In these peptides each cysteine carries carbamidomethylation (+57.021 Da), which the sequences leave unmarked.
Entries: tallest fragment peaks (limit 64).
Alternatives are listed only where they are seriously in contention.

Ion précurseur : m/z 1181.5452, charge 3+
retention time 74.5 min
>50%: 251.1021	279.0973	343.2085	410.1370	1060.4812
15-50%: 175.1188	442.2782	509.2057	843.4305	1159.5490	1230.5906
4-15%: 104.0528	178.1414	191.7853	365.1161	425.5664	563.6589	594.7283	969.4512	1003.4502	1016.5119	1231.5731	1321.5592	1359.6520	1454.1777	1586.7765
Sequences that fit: {"N(deam)YMVQTEDQYSFIHEALLEAVGCGNTEVPAR": "fairly confident, 90%"}
Modified residues: deamidation on N1
Theoretical neutral mass: 3541.6130 Da
Explained intensity: 80%
Cleavages seen: 10 of 30
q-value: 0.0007
Observed mass: 3541.614 Da
Marked peaks: 175.1188 y1, 343.2085 y3, 442.2782 y4, 843.4305 y8, 1060.4812 y10, 1159.5490 y11, 1230.5906 y12, 279.0973 b2, 410.1370 b3, 509.2057 b4, 251.1021 a2, 104.0528 imm M

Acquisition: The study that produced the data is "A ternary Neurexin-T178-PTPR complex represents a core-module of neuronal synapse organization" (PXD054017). The study's record names Mus musculus and Rattus norvegicus. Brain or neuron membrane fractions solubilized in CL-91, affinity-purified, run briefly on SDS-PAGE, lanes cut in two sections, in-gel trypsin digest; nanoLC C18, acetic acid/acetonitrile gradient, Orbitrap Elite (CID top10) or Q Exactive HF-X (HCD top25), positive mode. Protein cleavage by trypsin.